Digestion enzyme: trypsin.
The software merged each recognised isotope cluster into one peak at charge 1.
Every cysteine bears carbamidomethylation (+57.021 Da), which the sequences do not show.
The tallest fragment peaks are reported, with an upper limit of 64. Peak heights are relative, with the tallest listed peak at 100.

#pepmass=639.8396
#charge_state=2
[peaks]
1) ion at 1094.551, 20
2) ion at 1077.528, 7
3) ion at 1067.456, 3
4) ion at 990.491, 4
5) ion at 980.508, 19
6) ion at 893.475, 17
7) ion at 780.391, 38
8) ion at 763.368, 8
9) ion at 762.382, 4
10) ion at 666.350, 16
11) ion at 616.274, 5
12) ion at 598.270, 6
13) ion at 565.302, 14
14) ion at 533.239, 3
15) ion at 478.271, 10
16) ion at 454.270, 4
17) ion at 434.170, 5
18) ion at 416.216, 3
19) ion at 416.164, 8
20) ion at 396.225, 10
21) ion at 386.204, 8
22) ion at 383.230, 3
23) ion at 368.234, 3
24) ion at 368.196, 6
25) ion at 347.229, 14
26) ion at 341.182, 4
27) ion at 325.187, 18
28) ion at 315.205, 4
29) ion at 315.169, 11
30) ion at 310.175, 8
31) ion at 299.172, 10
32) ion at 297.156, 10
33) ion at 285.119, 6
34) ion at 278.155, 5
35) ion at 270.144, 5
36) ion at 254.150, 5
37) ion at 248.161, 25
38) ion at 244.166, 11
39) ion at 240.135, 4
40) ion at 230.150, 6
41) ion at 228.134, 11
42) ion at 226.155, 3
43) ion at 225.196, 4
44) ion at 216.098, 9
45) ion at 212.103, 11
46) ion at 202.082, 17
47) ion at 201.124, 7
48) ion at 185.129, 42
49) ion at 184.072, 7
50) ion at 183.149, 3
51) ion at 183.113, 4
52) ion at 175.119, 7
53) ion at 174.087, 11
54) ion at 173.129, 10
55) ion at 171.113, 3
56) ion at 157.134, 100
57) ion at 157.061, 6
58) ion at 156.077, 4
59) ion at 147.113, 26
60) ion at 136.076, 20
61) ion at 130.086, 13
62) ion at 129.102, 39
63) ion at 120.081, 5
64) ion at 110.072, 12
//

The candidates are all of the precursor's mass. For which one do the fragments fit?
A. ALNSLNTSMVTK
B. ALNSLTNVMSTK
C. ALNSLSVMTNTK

Best fit: A

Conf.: near certain, 99%
What each peak is: 129.102 [y1-H2O], 130.086 [y1-NH3], 147.113 [y1], 157.134 [a2], 173.129 [int(SL-CO)], 174.087 [int(NS-CO)], 183.113 [int(SL-H2O)], 184.072 [int(NS-H2O)], 185.129 [b2], 201.124 [int(SL)], 202.082 [int(NS)], 216.098 [int(NT)], 228.134 [int(LN)], 230.150 [y2-H2O], 248.161 [y2], 297.156 [int(LNS-H2O)], 299.172 [b3], 315.169 [int(LNS)], 347.229 [y3], 368.196 [b4-H2O], 386.204 [b4], 416.216 [int(SLNT)], 434.170 [int(NTSM)], 478.271 [y4], 565.302 [y5], 666.350 [y6], 762.382 [y7-H2O], 763.368 [y7-NH3], 780.391 [y7], 893.475 [y8], 980.508 [y9], 1077.528 [y10-NH3], 1094.551 [y10]